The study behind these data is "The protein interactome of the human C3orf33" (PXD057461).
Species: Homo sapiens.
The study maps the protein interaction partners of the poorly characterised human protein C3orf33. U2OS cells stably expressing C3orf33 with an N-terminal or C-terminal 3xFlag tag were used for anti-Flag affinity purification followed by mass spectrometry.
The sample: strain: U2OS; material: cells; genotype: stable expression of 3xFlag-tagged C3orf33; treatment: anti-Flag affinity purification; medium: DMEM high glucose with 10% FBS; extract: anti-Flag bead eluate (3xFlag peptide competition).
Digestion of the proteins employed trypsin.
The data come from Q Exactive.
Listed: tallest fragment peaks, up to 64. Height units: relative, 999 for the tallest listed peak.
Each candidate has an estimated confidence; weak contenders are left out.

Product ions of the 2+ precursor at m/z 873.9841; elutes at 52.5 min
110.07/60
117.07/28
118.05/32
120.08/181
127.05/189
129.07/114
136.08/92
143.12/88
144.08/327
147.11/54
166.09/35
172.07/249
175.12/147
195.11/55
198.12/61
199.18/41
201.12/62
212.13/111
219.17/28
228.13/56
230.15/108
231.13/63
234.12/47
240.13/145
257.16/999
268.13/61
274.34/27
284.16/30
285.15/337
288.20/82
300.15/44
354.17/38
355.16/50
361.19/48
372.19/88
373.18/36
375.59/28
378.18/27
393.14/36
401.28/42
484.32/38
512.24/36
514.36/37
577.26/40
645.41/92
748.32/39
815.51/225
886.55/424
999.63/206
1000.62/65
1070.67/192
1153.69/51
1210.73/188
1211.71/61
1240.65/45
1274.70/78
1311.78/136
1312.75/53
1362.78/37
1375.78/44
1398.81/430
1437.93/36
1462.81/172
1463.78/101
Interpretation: [+57.0215]-NISTGM[+15.9949]AIAGIMLLLR
Confidence: 0.90
Could also be: none
Modified residues: carbamidomethylation on the N-terminus and oxidation on M6 | Formula: C75H135N21O22S2 | Monoisotopic mass: 1745.9532 Da | Mass error: +0.3 ppm | Share of listed intensity explained: 66% | Protein match: Protein C3orf33 (C3orf33, Q6P1S2) | Location: 39-54 | Observed mass: 1745.954 Da
Peak identities: a1 144.08, b1 172.07, y1 175.12, IS internal 201.12, a2 257.16, b2-NH3 268.13, b2 285.15, y2 288.20, b3-H2O 354.17, b3-NH3 355.16, b3 372.19, STGM[+15.9949] internal 393.14, y3 401.28, b5-H2O 512.24, y4 514.36, y5 645.41, b7 748.32, y7 815.51, y8 886.55, y9 999.63, y10 1070.67, y12-CH4SO 1210.73, y13-CH4SO 1311.78, y13 1375.78, y14-CH4SO 1398.81, y14 1462.81